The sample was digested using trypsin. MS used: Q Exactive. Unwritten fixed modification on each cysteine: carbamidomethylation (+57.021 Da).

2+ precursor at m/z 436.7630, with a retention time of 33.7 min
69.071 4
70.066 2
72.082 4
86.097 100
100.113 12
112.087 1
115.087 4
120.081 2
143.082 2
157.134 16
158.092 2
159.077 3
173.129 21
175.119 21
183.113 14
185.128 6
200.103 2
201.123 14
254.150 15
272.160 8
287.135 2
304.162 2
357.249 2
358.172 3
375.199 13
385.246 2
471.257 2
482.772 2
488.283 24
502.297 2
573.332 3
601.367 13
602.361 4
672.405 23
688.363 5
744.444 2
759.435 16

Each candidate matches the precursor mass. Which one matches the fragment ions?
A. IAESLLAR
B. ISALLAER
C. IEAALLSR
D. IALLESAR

ISALLAER, listed as B. The matched b and y ions number 3 for A, 10 for B, 2 for C and 3 for D.

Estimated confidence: 99%
Fragment ions:
86.097  imm(L/I)
488.283  y4
672.405  y6
175.119  y1
173.129  a2
157.134  internal AL-CO
759.435  y7
254.150  b3-H2O
201.123  b2
183.113  b2-H2O
375.199  y3
601.367  y5
272.160  b3
185.128  internal AL
159.077  internal SA
358.172  y3-NH3
158.092  y1-NH3
385.246  b4
287.135  y2-NH3
357.249  a4
304.162  y2
471.257  y4-NH3
112.087  imm(R-NH3)